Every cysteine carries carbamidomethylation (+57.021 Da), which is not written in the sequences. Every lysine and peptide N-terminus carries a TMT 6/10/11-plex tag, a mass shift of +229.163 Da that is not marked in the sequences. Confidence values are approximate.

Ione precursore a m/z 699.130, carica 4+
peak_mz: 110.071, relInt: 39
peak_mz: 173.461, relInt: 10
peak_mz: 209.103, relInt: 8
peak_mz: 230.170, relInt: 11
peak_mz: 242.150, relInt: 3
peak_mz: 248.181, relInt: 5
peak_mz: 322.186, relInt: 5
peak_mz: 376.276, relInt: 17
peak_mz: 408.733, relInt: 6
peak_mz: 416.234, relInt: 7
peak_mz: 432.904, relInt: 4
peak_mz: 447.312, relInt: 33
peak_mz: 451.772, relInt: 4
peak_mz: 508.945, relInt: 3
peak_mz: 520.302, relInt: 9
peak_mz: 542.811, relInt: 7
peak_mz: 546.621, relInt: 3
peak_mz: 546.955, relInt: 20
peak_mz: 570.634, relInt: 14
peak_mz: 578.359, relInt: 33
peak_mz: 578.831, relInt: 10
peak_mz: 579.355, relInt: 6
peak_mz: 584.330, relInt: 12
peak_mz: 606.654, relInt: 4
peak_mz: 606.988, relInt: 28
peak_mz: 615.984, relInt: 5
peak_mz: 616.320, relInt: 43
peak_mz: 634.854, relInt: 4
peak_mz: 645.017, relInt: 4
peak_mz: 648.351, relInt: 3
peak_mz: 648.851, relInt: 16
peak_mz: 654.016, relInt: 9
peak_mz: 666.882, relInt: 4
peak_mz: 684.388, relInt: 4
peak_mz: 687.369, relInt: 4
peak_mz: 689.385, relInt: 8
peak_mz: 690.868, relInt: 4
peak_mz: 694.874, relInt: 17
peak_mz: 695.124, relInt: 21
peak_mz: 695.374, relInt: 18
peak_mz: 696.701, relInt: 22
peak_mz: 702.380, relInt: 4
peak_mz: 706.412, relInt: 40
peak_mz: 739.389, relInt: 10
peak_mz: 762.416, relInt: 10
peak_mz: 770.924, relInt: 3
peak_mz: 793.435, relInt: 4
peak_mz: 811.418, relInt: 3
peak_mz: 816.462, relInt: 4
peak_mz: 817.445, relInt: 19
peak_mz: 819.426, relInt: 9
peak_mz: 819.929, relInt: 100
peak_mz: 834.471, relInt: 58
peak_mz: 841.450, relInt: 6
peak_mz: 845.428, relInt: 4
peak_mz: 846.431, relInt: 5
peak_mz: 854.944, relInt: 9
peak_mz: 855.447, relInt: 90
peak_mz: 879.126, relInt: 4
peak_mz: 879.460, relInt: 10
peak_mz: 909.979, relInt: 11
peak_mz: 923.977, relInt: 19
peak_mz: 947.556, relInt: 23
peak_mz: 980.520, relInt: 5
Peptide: ADKEHQEVQDAHIQQMAK
Match probability: 99%
Modified residues: only the fixed ones
Share of listed intensity explained: 82%
Bond coverage: 14 of 17
Protein's organism: Homo sapiens
Observed mass: 2792.491 Da
Residues the ladder does not order: A1-D2, K3-E4, V8-Q9
Explained peaks:
peak_mz: 110.071, relInt: 39, id: imm. H
peak_mz: 173.461, relInt: 10, id: n/a
peak_mz: 209.103, relInt: 8, id: internal AH
peak_mz: 230.170, relInt: 11, id: tag ion
peak_mz: 242.150, relInt: 3, id: internal IQ
peak_mz: 248.181, relInt: 5, id: n/a
peak_mz: 322.186, relInt: 5, id: internal AHI
peak_mz: 376.276, relInt: 17, id: y1
peak_mz: 408.733, relInt: 6, id: n/a
peak_mz: 416.234, relInt: 7, id: b2
peak_mz: 432.904, relInt: 4, id: b7^3
peak_mz: 447.312, relInt: 33, id: y2
peak_mz: 451.772, relInt: 4, id: b4^2
peak_mz: 508.945, relInt: 3, id: n/a
peak_mz: 520.302, relInt: 9, id: b5^2
peak_mz: 542.811, relInt: 7, id: y7^2
peak_mz: 546.621, relInt: 3, id: n/a
peak_mz: 546.955, relInt: 20, id: b10^3
peak_mz: 570.634, relInt: 14, id: b11^3
peak_mz: 578.359, relInt: 33, id: y3
peak_mz: 578.831, relInt: 10, id: n/a
peak_mz: 579.355, relInt: 6, id: n/a
peak_mz: 584.330, relInt: 12, id: b6^2
peak_mz: 606.654, relInt: 4, id: n/a
peak_mz: 606.988, relInt: 28, id: n/a
peak_mz: 615.984, relInt: 5, id: n/a
peak_mz: 616.320, relInt: 43, id: b12^3
peak_mz: 634.854, relInt: 4, id: n/a
peak_mz: 645.017, relInt: 4, id: n/a
peak_mz: 648.351, relInt: 3, id: n/a
peak_mz: 648.851, relInt: 16, id: b7^2
peak_mz: 654.016, relInt: 9, id: b13^3
peak_mz: 666.882, relInt: 4, id: n/a
peak_mz: 684.388, relInt: 4, id: n/a
peak_mz: 687.369, relInt: 4, id: n/a
peak_mz: 689.385, relInt: 8, id: y4-17
peak_mz: 690.868, relInt: 4, id: y10-18^2
peak_mz: 694.874, relInt: 17, id: parent-17^4
peak_mz: 695.124, relInt: 21, id: parent-17^4+i
peak_mz: 695.374, relInt: 18, id: parent-17^4+2i
peak_mz: 696.701, relInt: 22, id: b14^3
peak_mz: 702.380, relInt: 4, id: n/a
peak_mz: 706.412, relInt: 40, id: y4
peak_mz: 739.389, relInt: 10, id: b15^3
peak_mz: 762.416, relInt: 10, id: b9^2
peak_mz: 770.924, relInt: 3, id: n/a
peak_mz: 793.435, relInt: 4, id: y16^3
peak_mz: 811.418, relInt: 3, id: b10-17^2
peak_mz: 816.462, relInt: 4, id: n/a
peak_mz: 817.445, relInt: 19, id: y5-17
peak_mz: 819.426, relInt: 9, id: n/a
peak_mz: 819.929, relInt: 100, id: b10^2
peak_mz: 834.471, relInt: 58, id: y5
peak_mz: 841.450, relInt: 6, id: n/a
peak_mz: 845.428, relInt: 4, id: n/a
peak_mz: 846.431, relInt: 5, id: n/a
peak_mz: 854.944, relInt: 9, id: n/a
peak_mz: 855.447, relInt: 90, id: b11^2
peak_mz: 879.126, relInt: 4, id: n/a
peak_mz: 879.460, relInt: 10, id: n/a
peak_mz: 909.979, relInt: 11, id: n/a
peak_mz: 923.977, relInt: 19, id: b12^2
peak_mz: 947.556, relInt: 23, id: y6
peak_mz: 980.520, relInt: 5, id: b13^2

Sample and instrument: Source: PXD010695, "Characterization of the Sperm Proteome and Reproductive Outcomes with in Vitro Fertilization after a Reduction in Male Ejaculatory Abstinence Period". Sample source (organism): Homo sapiens. Conditions of this sample: material: sperm from semen; clinical group: normal. Digestion protease: trypsin. MS2 spectra: HCD, acquired on Orbitrap Fusion.